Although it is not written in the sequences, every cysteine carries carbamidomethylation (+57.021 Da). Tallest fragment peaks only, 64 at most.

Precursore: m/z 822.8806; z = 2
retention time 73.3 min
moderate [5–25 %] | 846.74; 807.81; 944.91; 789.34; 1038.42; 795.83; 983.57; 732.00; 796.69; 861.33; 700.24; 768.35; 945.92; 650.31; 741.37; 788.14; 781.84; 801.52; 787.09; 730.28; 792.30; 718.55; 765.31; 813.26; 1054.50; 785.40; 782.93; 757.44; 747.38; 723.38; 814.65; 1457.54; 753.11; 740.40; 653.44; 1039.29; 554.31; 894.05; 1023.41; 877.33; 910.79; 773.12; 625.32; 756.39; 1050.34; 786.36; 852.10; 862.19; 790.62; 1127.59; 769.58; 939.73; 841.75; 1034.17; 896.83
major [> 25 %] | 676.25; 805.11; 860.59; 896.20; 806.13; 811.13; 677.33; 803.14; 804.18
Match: EGTESSAFWFALDGK - 90%
PTMs: none
Chemical formula: C75H105N17O25
Monoisotopic mass: 1643.7468 Da
Bond coverage: 3 of 14
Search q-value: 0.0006
Neutral mass: 1643.747 Da
Stretches of unproven order: E1-S6, F8-W9, F10-K15
Peak annotations: 650.31 y6; 983.57 y8; 1054.50 y9

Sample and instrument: The protease here was trypsin. Method used for fragmentation: CID. The fragment scans are low resolution (about ±0.5 m/z).